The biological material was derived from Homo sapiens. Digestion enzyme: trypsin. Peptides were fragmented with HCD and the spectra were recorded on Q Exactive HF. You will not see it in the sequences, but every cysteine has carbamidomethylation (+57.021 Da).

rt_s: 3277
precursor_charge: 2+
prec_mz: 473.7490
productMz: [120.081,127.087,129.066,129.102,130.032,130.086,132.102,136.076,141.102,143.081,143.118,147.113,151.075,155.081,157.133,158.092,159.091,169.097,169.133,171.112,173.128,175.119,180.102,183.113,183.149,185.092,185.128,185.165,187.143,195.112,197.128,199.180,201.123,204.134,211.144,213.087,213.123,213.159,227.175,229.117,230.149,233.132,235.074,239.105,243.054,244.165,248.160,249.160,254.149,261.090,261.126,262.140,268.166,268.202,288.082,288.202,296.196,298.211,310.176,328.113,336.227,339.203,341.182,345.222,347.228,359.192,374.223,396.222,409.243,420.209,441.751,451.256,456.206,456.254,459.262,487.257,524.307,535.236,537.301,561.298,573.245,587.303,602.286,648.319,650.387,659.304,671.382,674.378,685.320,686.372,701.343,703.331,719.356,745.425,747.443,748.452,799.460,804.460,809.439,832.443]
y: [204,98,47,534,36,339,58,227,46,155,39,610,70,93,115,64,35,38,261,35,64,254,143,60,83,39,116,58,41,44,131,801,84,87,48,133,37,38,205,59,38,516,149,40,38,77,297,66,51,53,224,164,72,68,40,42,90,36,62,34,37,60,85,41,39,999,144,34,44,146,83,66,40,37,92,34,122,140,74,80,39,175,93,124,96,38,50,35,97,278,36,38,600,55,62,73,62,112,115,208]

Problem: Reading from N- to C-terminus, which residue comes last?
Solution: That is lysine (K).

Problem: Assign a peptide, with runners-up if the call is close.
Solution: M[Oxidation]LVIDPDK
Chance of being right: 0.99
Other contenders: none in contention

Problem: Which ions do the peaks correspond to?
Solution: 129.102 -> y1-H2O | 130.086 -> y1-NH3 | 147.113 -> y1 | 197.128 -> b2-CH4SO | 233.132 -> a2 | 261.126 -> b2 | 262.140 -> y2 | 296.196 -> b3-CH4SO | 328.113 -> internal DPD | 341.182 -> y3-H2O | 359.192 -> y3 | 441.751 -> precursor-CH4SO²⁺ | 456.206 -> y4-H2O | 524.307 -> b5-CH4SO | 587.303 -> y5 | 686.372 -> y6 | 799.460 -> y7
Probable second peptide in the scan: IIALDGDTK [z=2] - 227.175 -> b2 | 248.160 -> y2 | 298.211 -> b3 | 420.209 -> y4 | 535.236 -> y5 | 648.319 -> y6 | 719.356 -> y7 | 832.443 -> y8